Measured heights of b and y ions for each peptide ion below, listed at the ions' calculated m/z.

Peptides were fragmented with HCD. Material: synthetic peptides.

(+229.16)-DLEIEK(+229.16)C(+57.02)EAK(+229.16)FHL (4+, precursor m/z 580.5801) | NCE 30
132.102 4 y1
269.161 21 y2
345.197 6 b1
387.247 4 y4^2
416.229 6 y3
422.766 6 y5^2
458.281 2 b2
487.287 2 y6^2
497.623 2 y8^3
578.332 2 y10^3
587.324 12 b3
593.858 16 b6^2
621.346 2 y11^3
635.364 65 b10^3
673.873 5 b7^2
684.387 100 b11^3
700.408 6 b4
730.073 6 b12^3
738.394 10 b8^2
745.931 2 y8^2
810.453 2 y9^2
829.450 4 b5
844.524 2 y5

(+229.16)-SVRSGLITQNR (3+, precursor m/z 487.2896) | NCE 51
175.119 100 y1
286.690 21 b3^2
289.162 16 y2
317.202 79 b1
330.206 5 b4^2
358.716 34 b5^2
415.258 34 b6^2
416.271 48 b2
417.220 18 y3
471.800 9 b7^2
518.268 54 y4
522.324 2 b8^2
631.352 28 y5
643.375 18 b10^2
716.425 9 b5
744.436 5 y6
829.509 11 b6
888.490 19 y8
942.593 2 b7

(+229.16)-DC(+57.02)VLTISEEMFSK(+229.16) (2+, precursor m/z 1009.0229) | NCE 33
345.197 82 b1
376.276 86 y1
463.308 82 y2
505.228 94 b2
604.296 97 b3
610.376 51 y3
717.380 86 b4
741.417 53 y4
818.428 100 b5
870.459 37 y5
931.512 49 b6
999.502 18 y6
1018.544 20 b7
1086.534 84 y7
1147.587 17 b8
1199.618 30 y8
1276.629 23 b9
1300.666 35 y9
1407.670 12 b10
1413.750 19 y10
1554.738 9 b11

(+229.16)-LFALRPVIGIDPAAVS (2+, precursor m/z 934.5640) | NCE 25
343.254 4 b1
444.245 11 y5
490.323 2 b2
559.272 1 y6
561.360 1 b3
570.379 1 b8^2
655.432 2 b10^2
674.444 1 b4
712.945 100 b11^2
761.471 1 b12^2
796.990 8 b13^2
830.545 3 b5
832.508 34 b14^2
842.462 1 y9
882.043 53 b15^2
1038.583 1 y11
1139.750 2 b8
1309.856 1 b10
1424.883 4 b11

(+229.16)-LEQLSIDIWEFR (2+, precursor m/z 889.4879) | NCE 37
175.119 39 y1
322.187 67 y2
343.254 42 b1
451.230 4 y3
472.297 43 b2
600.355 41 b3
637.309 10 y4
713.440 28 b4
750.393 94 y5
800.472 24 b5
865.420 11 y6
913.556 12 b6
978.504 7 y7
1028.583 100 b7
1065.536 26 y8
1141.667 30 b8
1178.620 19 y9
1306.679 19 y10
1327.746 6 b9
1435.722 28 y11
1456.788 7 b10